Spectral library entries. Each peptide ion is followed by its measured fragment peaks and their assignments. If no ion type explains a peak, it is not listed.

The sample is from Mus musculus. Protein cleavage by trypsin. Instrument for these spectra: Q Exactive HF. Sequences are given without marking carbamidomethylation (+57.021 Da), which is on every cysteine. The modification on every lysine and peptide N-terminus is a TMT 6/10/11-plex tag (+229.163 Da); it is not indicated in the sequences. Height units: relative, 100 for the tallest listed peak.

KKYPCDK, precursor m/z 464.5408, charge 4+
- 136.076 | 14 = imm Y,
- 230.171 | 100 = intact tag,
- 294.218 | 8 = b1++,
- 315.567 | 16 = b2+++,
- 369.923 | 16 = b3+++,
- 374.698 | 10 = y4++,
- 376.277 | 58 = y1,
- 491.304 | 17 = y2,
- 493.960 | 30 = b6+++,
- 554.379 | 7 = b3++,
- 587.433 | 3 = b1,
- 651.334 | 20 = y3,
- 740.433 | 3 = b6++,
- 748.389 | 47 = y4,
- 911.451 | 7 = y5
Estimated probability: 99%